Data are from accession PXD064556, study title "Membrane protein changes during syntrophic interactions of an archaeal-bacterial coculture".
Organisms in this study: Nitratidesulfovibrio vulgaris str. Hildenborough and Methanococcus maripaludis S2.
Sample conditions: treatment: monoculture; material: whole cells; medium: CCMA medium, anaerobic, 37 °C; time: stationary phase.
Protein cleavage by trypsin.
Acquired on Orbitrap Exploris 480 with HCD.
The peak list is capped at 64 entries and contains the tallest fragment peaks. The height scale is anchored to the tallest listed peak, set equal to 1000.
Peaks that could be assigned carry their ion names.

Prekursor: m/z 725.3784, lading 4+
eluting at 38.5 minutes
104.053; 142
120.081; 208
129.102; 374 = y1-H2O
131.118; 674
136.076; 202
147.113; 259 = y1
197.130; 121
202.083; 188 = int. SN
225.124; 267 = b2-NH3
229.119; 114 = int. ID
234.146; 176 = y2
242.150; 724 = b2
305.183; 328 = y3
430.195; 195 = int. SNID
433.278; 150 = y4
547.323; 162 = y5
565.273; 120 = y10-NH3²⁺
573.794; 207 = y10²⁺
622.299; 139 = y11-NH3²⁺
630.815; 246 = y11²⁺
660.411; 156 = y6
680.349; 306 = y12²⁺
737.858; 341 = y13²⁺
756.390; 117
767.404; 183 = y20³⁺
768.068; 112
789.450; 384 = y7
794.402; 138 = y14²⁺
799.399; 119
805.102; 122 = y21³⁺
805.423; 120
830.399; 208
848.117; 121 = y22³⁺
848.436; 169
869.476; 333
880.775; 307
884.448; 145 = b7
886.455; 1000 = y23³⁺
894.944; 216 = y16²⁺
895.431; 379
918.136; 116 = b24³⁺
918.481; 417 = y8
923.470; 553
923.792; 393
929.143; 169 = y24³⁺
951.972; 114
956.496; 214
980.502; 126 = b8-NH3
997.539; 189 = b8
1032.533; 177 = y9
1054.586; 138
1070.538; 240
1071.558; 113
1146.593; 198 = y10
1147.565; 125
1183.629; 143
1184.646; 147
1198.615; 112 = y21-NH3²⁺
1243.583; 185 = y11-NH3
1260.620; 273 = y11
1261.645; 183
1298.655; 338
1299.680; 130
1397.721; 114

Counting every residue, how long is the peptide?
25 amino acid residues.

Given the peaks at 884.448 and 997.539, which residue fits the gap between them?
Delta = 113.091; match: leucine or isoleucine (L/I) (residue mass 113.084).

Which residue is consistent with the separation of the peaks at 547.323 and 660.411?
A gap of 113.088 fits leucine or isoleucine (L/I), residue mass 113.084.

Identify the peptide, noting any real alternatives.
LQDEIERILSNIDVNNNEELNKASK
Confidence: 99%

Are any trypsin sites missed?
The sequence shows 2: after R7 and K22.